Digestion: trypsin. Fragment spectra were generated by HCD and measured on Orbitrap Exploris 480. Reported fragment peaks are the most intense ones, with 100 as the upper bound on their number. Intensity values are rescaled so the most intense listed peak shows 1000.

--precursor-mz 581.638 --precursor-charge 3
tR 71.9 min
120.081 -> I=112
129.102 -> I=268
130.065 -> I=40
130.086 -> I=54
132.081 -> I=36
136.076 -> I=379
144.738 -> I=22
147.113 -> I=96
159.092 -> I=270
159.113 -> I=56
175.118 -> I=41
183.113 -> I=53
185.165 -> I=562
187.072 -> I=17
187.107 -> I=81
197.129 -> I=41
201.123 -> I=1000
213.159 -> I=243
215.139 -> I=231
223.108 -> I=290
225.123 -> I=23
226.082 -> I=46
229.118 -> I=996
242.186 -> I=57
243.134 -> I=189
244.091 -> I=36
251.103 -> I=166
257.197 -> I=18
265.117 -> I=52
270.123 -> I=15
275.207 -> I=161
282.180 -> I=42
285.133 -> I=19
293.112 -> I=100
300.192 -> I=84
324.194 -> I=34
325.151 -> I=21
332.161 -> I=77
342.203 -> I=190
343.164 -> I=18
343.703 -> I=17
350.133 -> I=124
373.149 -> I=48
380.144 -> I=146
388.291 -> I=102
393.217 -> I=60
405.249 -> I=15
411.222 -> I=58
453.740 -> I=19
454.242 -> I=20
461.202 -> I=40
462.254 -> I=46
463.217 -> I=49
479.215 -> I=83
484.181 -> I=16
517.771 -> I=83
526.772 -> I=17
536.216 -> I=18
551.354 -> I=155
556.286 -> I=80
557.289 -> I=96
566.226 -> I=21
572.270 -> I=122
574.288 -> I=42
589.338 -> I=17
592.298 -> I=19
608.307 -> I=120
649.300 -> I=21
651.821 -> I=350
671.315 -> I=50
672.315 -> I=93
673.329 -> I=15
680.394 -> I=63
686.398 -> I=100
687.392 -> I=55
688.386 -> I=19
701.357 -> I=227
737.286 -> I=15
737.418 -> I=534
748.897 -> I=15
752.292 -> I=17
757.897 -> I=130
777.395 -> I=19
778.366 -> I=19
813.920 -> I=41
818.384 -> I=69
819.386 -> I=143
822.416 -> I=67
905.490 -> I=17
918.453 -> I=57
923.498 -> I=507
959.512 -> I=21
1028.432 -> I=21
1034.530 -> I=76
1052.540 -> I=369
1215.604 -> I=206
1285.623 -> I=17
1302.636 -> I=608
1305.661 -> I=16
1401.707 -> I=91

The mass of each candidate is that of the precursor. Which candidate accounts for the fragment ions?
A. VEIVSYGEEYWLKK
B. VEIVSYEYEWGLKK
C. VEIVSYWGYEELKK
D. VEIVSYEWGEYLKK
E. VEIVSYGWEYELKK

Option D. Number of matched b and y ions: 15 for A, 17 for B, 15 for C, 20 for D and 16 for E.

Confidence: secure, 99%
Annotation: y1-H2O = 129.10 | y1-NH3 = 130.09 | imm. Y = 136.08 | y1 = 147.11 | imm. W = 159.09 | internal VS-CO = 159.11 | internal IV-CO = 185.17 | internal GE = 187.07 | internal VS = 187.11 | a2 = 201.12 | internal IV = 213.16 | internal EI-CO = 215.14 | internal SY-CO = 223.11 | internal EI-H2O = 225.12 | b2 = 229.12 | internal LK = 242.19 | internal EI = 243.13 | internal SY = 251.10 | y2-H2O = 257.20 | internal YE-CO = 265.12 | y2 = 275.21 | internal IVS-H2O = 282.18 | internal YE = 293.11 | internal IVS = 300.19 | b3-H2O = 324.19 | b3 = 342.20 | internal GEY = 350.13 | internal EWG = 373.15 | internal SYE = 380.14 | y3 = 388.29 | internal YLK = 405.25 | y7-NH3++ = 453.74 | y7-NH3++ M+1 = 454.24 | y7++ = 462.25 | internal GEYL = 463.22 | internal VSYE = 479.22 | y8-H2O++ = 517.77 | y8++ = 526.77 | internal YEWG = 536.22 | y4 = 551.35 | internal SYEW = 566.23 | y9++ = 608.31 | y10++ = 651.82 | y5 = 680.39 | y11++ = 701.36 | y6 = 737.42 | y12-H2O++ = 748.90 | y12++ = 757.90 | y13++ = 822.42 | y7-H2O = 905.49 | y7 = 923.50 | y8-H2O = 1034.53 | y8 = 1052.54 | y9 = 1215.60 | y10 = 1302.64 | y11 = 1401.71